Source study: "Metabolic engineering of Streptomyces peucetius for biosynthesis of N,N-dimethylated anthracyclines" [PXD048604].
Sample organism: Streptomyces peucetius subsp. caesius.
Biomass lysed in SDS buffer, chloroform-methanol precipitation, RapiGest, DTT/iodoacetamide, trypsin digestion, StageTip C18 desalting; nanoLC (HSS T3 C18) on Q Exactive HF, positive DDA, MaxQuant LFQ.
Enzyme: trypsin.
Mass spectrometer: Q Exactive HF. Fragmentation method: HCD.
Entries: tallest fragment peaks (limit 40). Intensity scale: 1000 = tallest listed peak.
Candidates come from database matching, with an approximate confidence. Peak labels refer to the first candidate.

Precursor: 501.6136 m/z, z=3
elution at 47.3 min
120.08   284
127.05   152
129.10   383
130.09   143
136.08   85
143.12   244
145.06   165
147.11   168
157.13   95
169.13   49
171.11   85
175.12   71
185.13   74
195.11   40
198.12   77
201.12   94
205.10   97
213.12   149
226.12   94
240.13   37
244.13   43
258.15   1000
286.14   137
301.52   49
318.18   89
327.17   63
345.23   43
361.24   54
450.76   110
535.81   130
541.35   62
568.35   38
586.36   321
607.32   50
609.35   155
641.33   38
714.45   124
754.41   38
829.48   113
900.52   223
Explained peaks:
m/z 147.11: y1
m/z 361.24: y3
m/z 586.36: y5
m/z 714.45: y6
m/z 829.48: y7
m/z 900.52: y8
m/z 450.76: y8++
m/z 535.81: y10++
m/z 609.35: y11++
m/z 286.14: b2
m/z 129.10: y1-H2O
m/z 130.09: y1-NH3
m/z 568.35: y5-H2O
m/z 145.06: a1
m/z 258.15: a2
m/z 143.12: GI-CO internal
m/z 157.13: IA-CO internal
m/z 171.11: GI internal
m/z 185.13: IA internal
m/z 198.12: PQ-CO internal
m/z 205.10: FG internal
m/z 226.12: PQ internal
m/z 244.13: DK internal
m/z 318.18: LFG internal
m/z 327.17: PQT internal
m/z 120.08: imm. F
Best hit: (+57.02)-DLFGIADKPQTIK, probability 60%; D(+57.02)LFGIADKPQTIK, probability 10%
Localization is not certain.